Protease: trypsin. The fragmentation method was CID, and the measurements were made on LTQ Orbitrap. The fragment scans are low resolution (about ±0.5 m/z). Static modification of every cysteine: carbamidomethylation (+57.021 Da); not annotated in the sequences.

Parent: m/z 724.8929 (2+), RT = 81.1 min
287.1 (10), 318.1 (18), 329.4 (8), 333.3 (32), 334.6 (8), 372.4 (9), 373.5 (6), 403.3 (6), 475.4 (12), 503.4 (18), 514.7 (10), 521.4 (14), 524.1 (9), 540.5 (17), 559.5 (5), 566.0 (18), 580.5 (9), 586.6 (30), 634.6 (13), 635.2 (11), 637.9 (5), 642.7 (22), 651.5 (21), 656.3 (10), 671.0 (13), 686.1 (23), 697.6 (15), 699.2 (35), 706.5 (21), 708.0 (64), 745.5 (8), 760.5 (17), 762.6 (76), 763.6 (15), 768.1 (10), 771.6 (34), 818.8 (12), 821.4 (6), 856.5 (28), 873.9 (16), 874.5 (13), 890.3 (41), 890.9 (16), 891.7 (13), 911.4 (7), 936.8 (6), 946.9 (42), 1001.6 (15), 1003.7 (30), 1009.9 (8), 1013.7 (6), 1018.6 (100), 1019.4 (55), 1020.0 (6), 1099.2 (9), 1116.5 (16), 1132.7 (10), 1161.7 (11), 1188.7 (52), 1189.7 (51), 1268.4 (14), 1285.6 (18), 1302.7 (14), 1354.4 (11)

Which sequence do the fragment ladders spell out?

The precursor m/z of 724.8929 at charge 2+ translates to a neutral mass of 1447.771 Da.

Start at 19.018 (water plus a proton) and follow the y series from the C-terminus:
y2 333.3: +314.3 = a gap consistent with K/Q + W
y4 503.4: +170.1 = a gap consistent with A + V, or G + L/I
y5 634.6: +131.2 = M
y6 762.6: +128.0 = K/Q
y7 890.3: +127.7 = K/Q
y8 1018.6: +128.3 = K/Q
y10 1188.7: +170.1 = a gap consistent with A + V, or G + L/I
Final y -> MH+: 260.1 = a gap consistent with E + M, or F + L/I, or L/I + M(+15.99), or P + Y

b series, N-terminal residue first, counted from a proton (1.007):
b? 318.1: +317.1 = a gap consistent with M + W
b? 559.5: +241.4 = a gap consistent with K/Q + L/I
b? 1003.7: +444.2 = a stretch that the mass alone does not identify
b? 1302.7: +299.0 = a gap consistent with L/I + W
From the last b ion up to MH+ less water: 128.1 = K/Q

Joining the ladders at b 318.1 and y 1188.7: 57.0 = G
Joining the ladders at b 318.1 and y 1018.6: 113.1 = L/I
Joining the ladders at b 1003.7 and y 503.4: 57.3 = G
Joining the ladders at b 1003.7 and y 333.3: 112.8 = L/I
Joining the ladders at b 1302.7 and y 333.3: 186.2 = W

That gives [260.1 Da]GL(K/Q)(K/Q)(K/Q)MGLW(K/Q); these steps do not settle the rest. L stands for leucine or isoleucine, which have the same mass.

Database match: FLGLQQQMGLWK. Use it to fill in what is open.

The gap of 260.1 is FL, calculated 260.152.
The whole peptide comes to 1447.765 Da, against 1447.771 measured.

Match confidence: 99%
Ion assignments: 318.1 b3 | 333.3 y2 | 403.3 a4 | 503.4 y4 | 559.5 b5 | 634.6 y5 | 651.5 y11++ | 745.5 y6-NH3 | 762.6 y6 | 763.6 y6 13C | 890.3 y7 | 1001.6 y8-NH3 | 1003.7 b9 | 1018.6 y8 | 1019.4 y8 13C | 1188.7 y10 | 1285.6 b11-NH3 | 1302.7 b11